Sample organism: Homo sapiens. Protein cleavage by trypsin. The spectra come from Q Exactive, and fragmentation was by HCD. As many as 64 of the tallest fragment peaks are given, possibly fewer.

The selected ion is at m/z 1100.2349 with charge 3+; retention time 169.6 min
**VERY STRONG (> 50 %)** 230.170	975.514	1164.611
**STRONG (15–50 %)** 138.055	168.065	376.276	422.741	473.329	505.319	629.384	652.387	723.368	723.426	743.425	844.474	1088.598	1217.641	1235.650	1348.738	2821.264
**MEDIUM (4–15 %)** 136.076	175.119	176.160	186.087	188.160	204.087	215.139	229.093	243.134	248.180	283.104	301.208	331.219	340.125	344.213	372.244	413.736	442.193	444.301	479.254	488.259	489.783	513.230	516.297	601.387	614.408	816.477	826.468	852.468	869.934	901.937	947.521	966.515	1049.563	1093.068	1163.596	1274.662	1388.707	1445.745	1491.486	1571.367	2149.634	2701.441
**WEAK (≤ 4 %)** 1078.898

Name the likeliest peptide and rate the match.
  (tmt)-AASGLNTMLEGNGQYTLLAPTNEAFEK(tmt): very high

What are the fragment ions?
376.28 = y1; 505.32 = y2; 652.39 = y3; 723.43 = y4; 852.47 = y5; 966.52 = y6; 1164.61 = y8; 1235.65 = y9; 1348.74 = y10; 301.21 = b1; 372.24 = b2; 516.30 = b4; 629.38 = b5; 743.43 = b6; 844.47 = b7; 975.51 = b8; 1088.60 = b9; 1217.64 = b10; 1274.66 = b11; 1388.71 = b12; 826.47 = b7-H2O; 601.39 = a5; 816.48 = a7; 947.52 = a8; 186.09 = int(GQ); 215.14 = int(TL); 229.09 = int(GNG); 243.13 = int(LE); 442.19 = int(PTNE); 513.23 = int(PTNEA); 136.08 = immonium Y; 230.17 = cleaved tag

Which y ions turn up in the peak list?
y1, y2, y3, y4, y5, y6, y8, y9 and y10.

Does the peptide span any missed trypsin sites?
None.

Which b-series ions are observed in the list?
b1, b2, b4, b5, b6, b7, b8, b9, b10, b11 and b12.